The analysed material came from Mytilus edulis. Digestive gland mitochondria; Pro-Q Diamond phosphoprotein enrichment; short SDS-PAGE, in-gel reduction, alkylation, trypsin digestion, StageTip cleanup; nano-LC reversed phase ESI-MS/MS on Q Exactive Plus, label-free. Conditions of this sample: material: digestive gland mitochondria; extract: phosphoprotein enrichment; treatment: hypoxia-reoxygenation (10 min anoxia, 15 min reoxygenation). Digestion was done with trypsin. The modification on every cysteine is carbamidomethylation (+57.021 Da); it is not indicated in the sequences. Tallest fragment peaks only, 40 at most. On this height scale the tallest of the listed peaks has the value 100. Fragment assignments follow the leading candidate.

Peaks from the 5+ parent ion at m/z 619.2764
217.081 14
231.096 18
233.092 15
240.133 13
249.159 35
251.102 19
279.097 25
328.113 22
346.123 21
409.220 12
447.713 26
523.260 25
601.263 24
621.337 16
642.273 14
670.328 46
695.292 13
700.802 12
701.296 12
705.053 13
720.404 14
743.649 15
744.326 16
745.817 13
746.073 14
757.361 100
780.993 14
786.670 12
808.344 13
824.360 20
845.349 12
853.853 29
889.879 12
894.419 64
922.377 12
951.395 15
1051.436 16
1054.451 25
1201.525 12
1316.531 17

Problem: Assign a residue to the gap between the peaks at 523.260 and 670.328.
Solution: The match is phenylalanine (F): gap 147.068, residue mass 147.068.

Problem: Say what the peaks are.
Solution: 757.361 is y6 | 894.419 is y7 | 670.328 is y5 | 249.159 is a2 | 853.853 is y14++ | 447.713 is y7++ | 523.260 is y4 | 279.097 is int(YD) | 1054.451 is y8 | 601.263 is y9++ | 328.113 is int(DTE-H2O) | 346.123 is int(DTE) | 824.360 is y21+++ | 251.102 is int(YD-CO) | 231.096 is int(TE) | 1316.531 is y10 | 743.649 is y19+++ | 217.081 is int(DT) | 808.344 is b21+++ | 1201.525 is y9 | 786.670 is y20+++ | 409.220 is y3 | 922.377 is y15++

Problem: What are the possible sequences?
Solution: {"IYDTELEKAEGHGDFADFCHSFNFSR": "99%"}

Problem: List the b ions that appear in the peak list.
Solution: b21.

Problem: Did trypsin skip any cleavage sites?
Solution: 1 missed: after K8.

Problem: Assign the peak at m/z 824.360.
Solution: m/z: 824.360 | Ion: y21+++ | Description: the last 21 residues (LEKAEGHGDFADFCHSFNFSR), charge 3+